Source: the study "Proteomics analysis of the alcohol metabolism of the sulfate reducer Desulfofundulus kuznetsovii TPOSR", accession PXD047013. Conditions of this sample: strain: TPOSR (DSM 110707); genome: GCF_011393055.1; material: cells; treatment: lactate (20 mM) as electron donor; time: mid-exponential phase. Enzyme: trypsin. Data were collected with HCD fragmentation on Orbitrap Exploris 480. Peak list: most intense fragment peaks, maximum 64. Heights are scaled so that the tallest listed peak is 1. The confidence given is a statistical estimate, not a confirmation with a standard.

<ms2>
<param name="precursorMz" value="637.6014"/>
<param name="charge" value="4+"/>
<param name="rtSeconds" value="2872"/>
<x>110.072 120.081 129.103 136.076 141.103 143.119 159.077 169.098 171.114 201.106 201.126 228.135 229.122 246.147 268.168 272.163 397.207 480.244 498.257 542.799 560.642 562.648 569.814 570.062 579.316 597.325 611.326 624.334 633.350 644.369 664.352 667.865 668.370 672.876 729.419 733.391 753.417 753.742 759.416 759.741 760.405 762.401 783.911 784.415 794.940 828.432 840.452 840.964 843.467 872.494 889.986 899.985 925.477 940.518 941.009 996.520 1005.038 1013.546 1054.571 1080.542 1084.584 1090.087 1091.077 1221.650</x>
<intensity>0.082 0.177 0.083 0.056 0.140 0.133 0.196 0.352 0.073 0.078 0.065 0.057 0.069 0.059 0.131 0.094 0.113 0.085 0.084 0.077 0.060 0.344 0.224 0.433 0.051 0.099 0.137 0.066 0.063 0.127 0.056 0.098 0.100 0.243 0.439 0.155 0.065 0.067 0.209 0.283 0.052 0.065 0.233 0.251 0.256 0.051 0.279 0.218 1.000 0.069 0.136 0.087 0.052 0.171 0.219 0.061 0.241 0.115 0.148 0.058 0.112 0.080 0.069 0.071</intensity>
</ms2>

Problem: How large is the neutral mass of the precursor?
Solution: (m/z − 1.00728) × 4 = 2546.376 Da.

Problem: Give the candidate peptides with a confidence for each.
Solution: TGLPAVETVLTMLHAGGKFGGTVYK - high

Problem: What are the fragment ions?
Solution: y22++++ 13C at 570.062, y16++ at 840.452, y15++ 13C at 784.415, y19++ at 1005.038, y15++ at 783.911, y22++++ at 569.814, y22+++ at 759.416, b2+ at 159.077, F immonium at 120.081, y18++ at 940.518, y14++ at 733.391, y20++ at 1054.571, y12++ at 611.326, y17++ at 889.986, internal-GLP at 268.168, y10+ at 1013.546, internal-PAVE at 397.207, y11+ at 1084.584, b7+ at 668.370, internal-PAVETV at 597.325, y13++ at 667.865, b3+ at 272.163, internal-PAVET at 498.257, y1-H2O+ at 129.103, H immonium at 110.072, y21++ at 1090.087, y11++ at 542.799, y12+ at 1221.650, y6+ at 624.334, prec-NH3++++ at 633.350, y10-NH3+ at 996.520, y16+++ at 560.642, Y immonium at 136.076